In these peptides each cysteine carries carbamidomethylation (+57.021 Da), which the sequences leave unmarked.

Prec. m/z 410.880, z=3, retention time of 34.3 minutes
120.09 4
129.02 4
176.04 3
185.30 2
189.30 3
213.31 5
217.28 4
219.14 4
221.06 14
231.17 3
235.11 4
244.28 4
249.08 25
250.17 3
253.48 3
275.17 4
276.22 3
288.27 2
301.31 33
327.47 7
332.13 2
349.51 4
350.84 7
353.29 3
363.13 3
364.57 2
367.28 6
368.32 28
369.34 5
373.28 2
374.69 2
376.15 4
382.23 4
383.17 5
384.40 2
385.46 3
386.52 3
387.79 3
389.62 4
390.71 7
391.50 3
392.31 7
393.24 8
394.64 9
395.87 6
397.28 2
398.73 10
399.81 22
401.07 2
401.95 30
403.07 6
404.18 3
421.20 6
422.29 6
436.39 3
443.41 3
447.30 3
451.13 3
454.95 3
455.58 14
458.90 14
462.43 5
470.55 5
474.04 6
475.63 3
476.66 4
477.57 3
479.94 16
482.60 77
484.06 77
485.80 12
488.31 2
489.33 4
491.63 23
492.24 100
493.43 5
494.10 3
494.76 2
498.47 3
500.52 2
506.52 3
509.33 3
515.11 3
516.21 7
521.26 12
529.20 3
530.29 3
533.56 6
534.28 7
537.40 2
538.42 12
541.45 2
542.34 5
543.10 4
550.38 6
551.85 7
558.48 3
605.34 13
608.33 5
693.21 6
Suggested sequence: [Gln->pyro-Glu]-QHPSTFQFKK
How sure: 0.99
Elemental formula: C58H83N15O15
Theoretical neutral mass: 1229.6193 Da
Explained intensity: 21%
Bonds covered: 5 of 9
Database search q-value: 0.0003
Protein: Nebulin (Neb, A0A571BF58)
Location: 2201-2210
Organism: Mus musculus
Residues the ladder does not order: Q1-H2, P3-S4, T5-F6
Peak identities:
m/z 120.09: imm(F)
m/z 221.06: a2
m/z 249.08: b2
m/z 275.17: y2
m/z 399.81: y6++
m/z 422.29: y3
m/z 492.24: y8++
m/z 550.38: y4

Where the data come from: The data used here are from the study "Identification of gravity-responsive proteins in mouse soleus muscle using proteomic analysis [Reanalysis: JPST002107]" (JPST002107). The sample originates from Mus musculus. The proteins were cleaved with trypsin. Measured on LTQ Orbitrap Elite (CID). Low-resolution MS/MS; allow 0.5 m/z on fragment masses.